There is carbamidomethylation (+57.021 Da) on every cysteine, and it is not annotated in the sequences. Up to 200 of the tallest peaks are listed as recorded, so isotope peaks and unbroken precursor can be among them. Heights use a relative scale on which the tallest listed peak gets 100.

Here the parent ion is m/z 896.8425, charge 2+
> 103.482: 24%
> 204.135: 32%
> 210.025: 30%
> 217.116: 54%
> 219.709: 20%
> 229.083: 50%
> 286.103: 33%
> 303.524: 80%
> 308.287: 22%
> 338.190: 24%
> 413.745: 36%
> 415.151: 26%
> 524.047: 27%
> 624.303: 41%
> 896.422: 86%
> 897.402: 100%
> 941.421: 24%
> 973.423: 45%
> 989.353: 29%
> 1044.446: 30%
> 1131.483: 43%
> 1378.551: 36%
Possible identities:
1. (ac)-ADGESCSASMMYQEGK (strong, 85%)
Modified residues: acetylation on the N-terminus; Formula: C70H109N19O30S3; Matched intensity: 38%; Species: Homo sapiens; Neutral mass: 1791.670 Da; Order not fixed by the main ion series: A1-D2, S5-C6, S9-M11, Y12-E14, G15-K16
What each peak is: 229.083 b2, 973.423 y8, 1131.483 y10, 624.303 y5, 1378.551 y12, 286.103 b3, 204.135 y2, 1044.446 y9, 415.151 b4

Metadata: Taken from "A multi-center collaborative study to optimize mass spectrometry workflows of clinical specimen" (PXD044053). The sample comes from Homo sapiens. The proteins underwent trypsin digestion. Ions fragmented via HCD.